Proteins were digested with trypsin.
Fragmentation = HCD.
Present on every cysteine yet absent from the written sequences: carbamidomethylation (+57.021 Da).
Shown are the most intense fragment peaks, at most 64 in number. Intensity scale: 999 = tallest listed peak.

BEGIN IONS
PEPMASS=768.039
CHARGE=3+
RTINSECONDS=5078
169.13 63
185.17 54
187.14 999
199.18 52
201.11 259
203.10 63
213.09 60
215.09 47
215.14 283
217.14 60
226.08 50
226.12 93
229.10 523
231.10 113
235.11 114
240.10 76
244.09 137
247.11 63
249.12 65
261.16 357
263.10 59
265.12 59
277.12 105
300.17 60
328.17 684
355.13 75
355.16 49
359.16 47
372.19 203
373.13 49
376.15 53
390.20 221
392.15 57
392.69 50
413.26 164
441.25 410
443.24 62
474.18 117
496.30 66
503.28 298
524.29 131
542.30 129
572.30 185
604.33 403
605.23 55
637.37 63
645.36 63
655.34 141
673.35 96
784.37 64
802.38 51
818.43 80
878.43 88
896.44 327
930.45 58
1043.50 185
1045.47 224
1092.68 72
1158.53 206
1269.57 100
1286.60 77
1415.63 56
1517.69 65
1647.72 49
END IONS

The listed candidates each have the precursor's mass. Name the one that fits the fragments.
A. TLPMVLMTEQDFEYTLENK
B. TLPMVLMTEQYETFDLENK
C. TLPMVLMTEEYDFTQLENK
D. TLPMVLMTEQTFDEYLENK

Result: A, TLPMVLMTEQDFEYTLENK. The number of matched b and y ions is 14 for A, 11 for B, 10 for C and 11 for D.

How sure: 99%
Peak assignments: {"y2": 261.16, "y3": 390.20, "y4": 503.28, "y5": 604.33, "y7": 896.44, "y8": 1043.50, "y9": 1158.53, "y10": 1286.60, "y11": 1415.63, "y13": 1647.72, "y15 2+": 930.45, "b2": 215.14, "b4": 443.24, "b5": 542.30, "y3-H2O": 372.19, "y7-H2O": 878.43, "y10-NH3": 1269.57, "b5-H2O": 524.29, "b6-H2O": 637.37, "b13-H2O": 1517.69, "a2": 187.14, "internal PM-CO": 201.11, "internal TE-CO": 203.10, "internal TE-H2O": 213.09, "internal PM": 229.10, "internal TE": 231.10, "internal DF-CO": 235.11, "internal QD": 244.09, "internal YT-H2O": 247.11, "internal FE-CO": 249.12, "internal DF": 263.10, "internal YT": 265.12, "internal FE": 277.12, "internal PMV": 328.17, "internal EQD-H2O": 355.13, "internal TEQ": 359.16, "internal EQD": 373.13, "internal DFE": 392.15, "internal LPMV": 441.25, "internal TEQD": 474.18, "internal PMVLM": 572.30, "internal PMVLMT": 673.35}